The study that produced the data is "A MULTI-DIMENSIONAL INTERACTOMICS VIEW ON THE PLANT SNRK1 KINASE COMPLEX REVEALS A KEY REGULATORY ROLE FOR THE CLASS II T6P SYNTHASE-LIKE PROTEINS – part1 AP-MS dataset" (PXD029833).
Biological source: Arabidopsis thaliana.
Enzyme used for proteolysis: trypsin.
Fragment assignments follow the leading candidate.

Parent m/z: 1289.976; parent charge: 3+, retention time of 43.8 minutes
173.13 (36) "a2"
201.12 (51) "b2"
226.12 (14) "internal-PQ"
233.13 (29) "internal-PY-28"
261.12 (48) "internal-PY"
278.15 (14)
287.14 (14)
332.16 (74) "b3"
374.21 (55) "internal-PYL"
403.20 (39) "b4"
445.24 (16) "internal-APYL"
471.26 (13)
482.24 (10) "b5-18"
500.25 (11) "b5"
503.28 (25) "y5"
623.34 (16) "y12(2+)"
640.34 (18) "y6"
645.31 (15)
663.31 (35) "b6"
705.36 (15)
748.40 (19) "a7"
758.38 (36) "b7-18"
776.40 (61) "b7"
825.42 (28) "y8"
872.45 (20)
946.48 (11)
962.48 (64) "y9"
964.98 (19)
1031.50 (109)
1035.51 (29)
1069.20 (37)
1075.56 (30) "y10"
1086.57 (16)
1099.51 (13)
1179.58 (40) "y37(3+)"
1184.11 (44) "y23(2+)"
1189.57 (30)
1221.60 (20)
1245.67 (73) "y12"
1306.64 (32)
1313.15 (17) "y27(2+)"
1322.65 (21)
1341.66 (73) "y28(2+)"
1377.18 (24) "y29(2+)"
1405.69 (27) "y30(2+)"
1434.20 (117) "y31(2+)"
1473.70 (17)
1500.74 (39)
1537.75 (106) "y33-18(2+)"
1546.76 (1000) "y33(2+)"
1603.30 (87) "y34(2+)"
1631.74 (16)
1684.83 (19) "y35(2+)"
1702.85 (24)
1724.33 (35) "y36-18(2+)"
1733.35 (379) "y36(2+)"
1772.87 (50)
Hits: {"SLMAPYLPQGGAGGGGSPYSEGGALYALGLIHANHGEGIK": 0.90}
Modified residues: none
Elemental formula: C172H263N47O53S
Intensity explained: 83%
Bond coverage: 18 of 39
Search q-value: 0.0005
Observed mass: 3866.906 Da